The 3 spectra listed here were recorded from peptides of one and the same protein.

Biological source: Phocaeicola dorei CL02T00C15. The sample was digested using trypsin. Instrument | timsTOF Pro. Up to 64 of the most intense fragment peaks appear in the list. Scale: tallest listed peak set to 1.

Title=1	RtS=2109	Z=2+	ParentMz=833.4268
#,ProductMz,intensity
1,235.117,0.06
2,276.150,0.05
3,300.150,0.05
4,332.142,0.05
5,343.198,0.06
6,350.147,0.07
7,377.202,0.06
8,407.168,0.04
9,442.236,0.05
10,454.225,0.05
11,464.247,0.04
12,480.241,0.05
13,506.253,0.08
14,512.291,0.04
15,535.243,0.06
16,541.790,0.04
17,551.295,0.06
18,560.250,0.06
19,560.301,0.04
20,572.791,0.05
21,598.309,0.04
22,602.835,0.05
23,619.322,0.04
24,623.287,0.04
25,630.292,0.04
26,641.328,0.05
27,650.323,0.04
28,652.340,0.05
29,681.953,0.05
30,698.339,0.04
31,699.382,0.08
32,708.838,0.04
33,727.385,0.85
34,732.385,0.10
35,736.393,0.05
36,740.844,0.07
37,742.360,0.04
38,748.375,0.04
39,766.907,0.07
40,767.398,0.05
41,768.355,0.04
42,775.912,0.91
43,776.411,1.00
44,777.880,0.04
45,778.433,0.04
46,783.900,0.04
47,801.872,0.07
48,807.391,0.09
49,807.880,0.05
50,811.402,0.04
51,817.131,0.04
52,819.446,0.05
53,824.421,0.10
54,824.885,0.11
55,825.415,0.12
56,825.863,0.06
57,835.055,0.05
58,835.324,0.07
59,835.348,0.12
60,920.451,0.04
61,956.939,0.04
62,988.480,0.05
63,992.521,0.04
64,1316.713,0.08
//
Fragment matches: 377.202: y3; 506.253: y4; 619.322: y5; 819.446: y7; 1316.713: y12; 727.385: y13 2+; 775.912: y14 2+; 350.147: b3; 407.168: b4; 766.907: y14-H2O 2+; 767.398: y14-NH3 2+; 824.421: prec-H2O 2+; 776.411: y14 2+ iso1
Leading candidate: DPHGNVQVSLIETEK (firm)

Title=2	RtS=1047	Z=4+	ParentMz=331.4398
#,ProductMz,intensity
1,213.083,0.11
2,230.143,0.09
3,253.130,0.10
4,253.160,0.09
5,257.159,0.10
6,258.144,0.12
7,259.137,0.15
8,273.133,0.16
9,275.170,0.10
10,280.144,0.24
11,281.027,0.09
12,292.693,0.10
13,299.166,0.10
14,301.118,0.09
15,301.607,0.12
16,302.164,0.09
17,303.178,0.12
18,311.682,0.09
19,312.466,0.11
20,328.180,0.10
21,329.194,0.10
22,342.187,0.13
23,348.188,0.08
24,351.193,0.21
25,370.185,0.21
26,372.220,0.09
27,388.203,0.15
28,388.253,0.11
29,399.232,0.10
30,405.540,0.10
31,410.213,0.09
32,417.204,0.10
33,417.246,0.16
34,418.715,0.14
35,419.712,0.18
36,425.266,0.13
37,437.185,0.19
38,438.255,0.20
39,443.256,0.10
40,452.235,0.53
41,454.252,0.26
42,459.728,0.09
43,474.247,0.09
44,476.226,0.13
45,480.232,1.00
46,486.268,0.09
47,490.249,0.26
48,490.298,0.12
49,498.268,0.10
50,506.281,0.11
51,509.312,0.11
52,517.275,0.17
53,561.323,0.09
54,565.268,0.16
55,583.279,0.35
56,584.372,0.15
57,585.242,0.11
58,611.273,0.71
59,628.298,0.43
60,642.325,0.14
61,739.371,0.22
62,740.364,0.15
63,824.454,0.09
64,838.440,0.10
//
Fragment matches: 275.170: y2; 388.253: y3; 584.372: y5; 292.693: y5 2+; 351.193: b3; 480.232: b4; 611.273: b5; 739.371: b6; 370.185: b6 2+; 418.715: b7 2+; 257.159: y2-H2O; 258.144: y2-NH3; 506.281: y9-H2O 2+; 459.728: b8-NH3 2+; 452.235: a4; 583.279: a5
Leading candidate: RHGEMKPVIQK (firm)

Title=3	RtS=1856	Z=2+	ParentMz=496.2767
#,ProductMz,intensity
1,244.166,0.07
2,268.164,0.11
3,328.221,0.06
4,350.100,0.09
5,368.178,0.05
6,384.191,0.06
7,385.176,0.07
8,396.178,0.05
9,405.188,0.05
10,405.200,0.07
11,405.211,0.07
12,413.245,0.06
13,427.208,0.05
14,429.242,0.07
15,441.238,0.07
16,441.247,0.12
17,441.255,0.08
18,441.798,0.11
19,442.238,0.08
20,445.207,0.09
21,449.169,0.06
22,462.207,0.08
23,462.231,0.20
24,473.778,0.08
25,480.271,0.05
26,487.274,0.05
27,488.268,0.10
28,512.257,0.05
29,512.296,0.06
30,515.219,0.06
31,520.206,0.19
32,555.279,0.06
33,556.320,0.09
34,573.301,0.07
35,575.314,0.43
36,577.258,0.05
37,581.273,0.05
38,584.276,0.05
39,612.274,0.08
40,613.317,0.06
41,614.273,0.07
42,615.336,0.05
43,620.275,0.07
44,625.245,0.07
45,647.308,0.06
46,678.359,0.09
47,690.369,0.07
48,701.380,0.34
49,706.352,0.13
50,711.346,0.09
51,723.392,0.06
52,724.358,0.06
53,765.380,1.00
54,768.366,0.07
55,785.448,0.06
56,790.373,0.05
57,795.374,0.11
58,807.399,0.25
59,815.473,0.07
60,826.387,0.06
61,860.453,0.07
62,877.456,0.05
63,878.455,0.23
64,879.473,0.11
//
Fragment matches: 678.359: y6; 765.380: y7; 878.455: y8; 429.242: b4; 701.380: y7-CH4SO; 860.453: y8-H2O; 487.274: prec-H2O 2+; 350.100: internal-SDM(ox); 449.169: internal-SDM(ox)V
Leading candidate: LLSDM(ox)VAVK (good)

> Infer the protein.
Pyrophosphate--fructose 6-phosphate 1-phosphotransferase (pfp, A0AB35C4Z3).

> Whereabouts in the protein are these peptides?
DPHGNVQVSLIETEK (374-388), LLSDMVAVK (389-397), RHGEMKPVIQK (483-493).

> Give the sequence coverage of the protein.
6%, that is 35 of 547 residues.